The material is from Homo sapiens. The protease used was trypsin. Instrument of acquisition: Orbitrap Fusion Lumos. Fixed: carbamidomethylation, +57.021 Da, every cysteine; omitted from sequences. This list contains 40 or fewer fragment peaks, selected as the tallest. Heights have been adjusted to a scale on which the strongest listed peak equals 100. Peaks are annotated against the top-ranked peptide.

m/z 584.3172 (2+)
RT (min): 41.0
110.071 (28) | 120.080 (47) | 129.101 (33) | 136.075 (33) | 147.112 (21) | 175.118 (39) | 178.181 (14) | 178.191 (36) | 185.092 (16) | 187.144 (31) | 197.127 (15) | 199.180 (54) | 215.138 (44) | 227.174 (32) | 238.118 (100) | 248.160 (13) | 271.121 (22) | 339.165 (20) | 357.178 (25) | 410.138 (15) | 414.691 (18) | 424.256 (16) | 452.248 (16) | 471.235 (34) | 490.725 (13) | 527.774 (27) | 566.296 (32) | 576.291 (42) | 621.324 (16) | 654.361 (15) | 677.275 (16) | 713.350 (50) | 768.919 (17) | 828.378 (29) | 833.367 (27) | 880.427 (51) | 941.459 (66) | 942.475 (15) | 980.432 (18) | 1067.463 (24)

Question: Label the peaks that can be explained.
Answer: {"175.118": "y1 +R", "576.291": "y4 +QCL", "713.350": "y5 +H", "357.178": "y5(2+)", "828.378": "y6 +D", "414.691": "y6(2+)", "941.459": "y7 +L", "471.235": "y7(2+)", "527.774": "y8(2+) +L", "227.174": "b2 +LL", "880.427": "b7", "199.180": "a2", "110.071": "immonium H"}

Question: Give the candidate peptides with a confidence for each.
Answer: LLLDHQCLR (confidence 0.99)

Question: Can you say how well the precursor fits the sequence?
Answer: Referenced to the computed m/z of 584.3188, the error is -2.7 ppm.